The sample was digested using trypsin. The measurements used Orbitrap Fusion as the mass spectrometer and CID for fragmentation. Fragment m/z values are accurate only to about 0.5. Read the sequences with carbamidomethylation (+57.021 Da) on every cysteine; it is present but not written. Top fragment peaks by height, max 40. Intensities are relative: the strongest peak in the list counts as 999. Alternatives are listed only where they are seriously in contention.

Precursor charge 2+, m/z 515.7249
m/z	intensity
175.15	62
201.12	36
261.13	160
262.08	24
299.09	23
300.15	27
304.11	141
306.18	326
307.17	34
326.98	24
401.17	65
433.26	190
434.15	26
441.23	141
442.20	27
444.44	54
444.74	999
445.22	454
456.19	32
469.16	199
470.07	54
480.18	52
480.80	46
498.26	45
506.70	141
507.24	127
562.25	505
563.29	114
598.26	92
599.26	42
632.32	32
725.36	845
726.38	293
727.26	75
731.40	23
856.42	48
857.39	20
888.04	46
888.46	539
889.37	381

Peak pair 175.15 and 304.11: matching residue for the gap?
Gap of 128.96 observed, consistent with residue mass 129.04 for glutamate (E).

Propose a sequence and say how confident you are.
1. AAYYEEER	very high, 99%

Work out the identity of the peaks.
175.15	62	y1
201.12	36	n/a
261.13	160	n/a
262.08	24	n/a
299.09	23	n/a
300.15	27	n/a
304.11	141	y2
306.18	326	b3
307.17	34	n/a
326.98	24	n/a
401.17	65	n/a
433.26	190	y3
434.15	26	y3 isotope
441.23	141	a4
442.20	27	n/a
444.44	54	n/a
444.74	999	y6++
445.22	454	n/a
456.19	32	n/a
469.16	199	b4
470.07	54	b4 isotope
480.18	52	y7++
480.80	46	n/a
498.26	45	n/a
506.70	141	precursor-H2O++
507.24	127	n/a
562.25	505	y4
563.29	114	y4 isotope
598.26	92	b5
599.26	42	b5 isotope
632.32	32	n/a
725.36	845	y5
726.38	293	y5 isotope
727.26	75	n/a
731.40	23	n/a
856.42	48	b7
857.39	20	b7 isotope
888.04	46	n/a
888.46	539	y6
889.37	381	y6 isotope

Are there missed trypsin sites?
Zero.